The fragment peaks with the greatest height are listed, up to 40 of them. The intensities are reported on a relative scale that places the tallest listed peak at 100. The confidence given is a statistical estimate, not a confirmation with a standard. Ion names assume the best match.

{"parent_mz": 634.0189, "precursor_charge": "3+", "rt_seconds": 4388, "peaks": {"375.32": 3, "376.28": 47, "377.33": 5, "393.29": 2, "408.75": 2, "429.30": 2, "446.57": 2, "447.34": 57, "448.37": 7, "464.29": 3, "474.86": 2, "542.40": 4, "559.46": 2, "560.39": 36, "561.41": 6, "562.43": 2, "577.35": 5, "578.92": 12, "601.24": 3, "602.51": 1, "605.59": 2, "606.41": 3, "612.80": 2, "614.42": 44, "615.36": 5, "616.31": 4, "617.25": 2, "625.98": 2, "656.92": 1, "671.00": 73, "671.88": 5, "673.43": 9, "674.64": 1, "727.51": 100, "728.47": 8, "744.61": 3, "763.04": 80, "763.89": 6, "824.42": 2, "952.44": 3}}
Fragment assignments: 376.28 -> y1 +K[+229.1629], 447.34 -> y2 +A, 560.39 -> y3 +L, 673.43 -> y4 +L, 744.61 -> y5 +A, 824.42 -> b5, 952.44 -> b6 +Q, 578.92 -> b8^2 +GM[+15.9949], 614.42 -> b9^2 +A, 671.00 -> b10^2 +L, 727.51 -> b11^2 +L, 763.04 -> b12^2 +A, 542.40 -> y3-18, 377.33 -> y1 13C, 448.37 -> y2 13C, 561.41 -> y3 13C
Best match: [+229.1629]-IC[+57.0215]SYAQGM[+15.9949]ALLAK[+229.1629]
ID confidence: 0.99
Chemical formula: C78[13C]8H144N18[15N]2O23S2
Error: -0.8 ppm
Matched intensity: 87%
Bond coverage: 7 of 12
Order not fixed by the main ion series: I1-A5, G7-M8

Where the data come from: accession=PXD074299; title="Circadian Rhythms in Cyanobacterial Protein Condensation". Organism of origin: Synechococcus elongatus PCC 7942 = FACHB-805. Enzyme: trypsin. Note that the data were acquired on Orbitrap Fusion Lumos with CID fragmentation. MS2 resolution: low (0.5 m/z tolerance).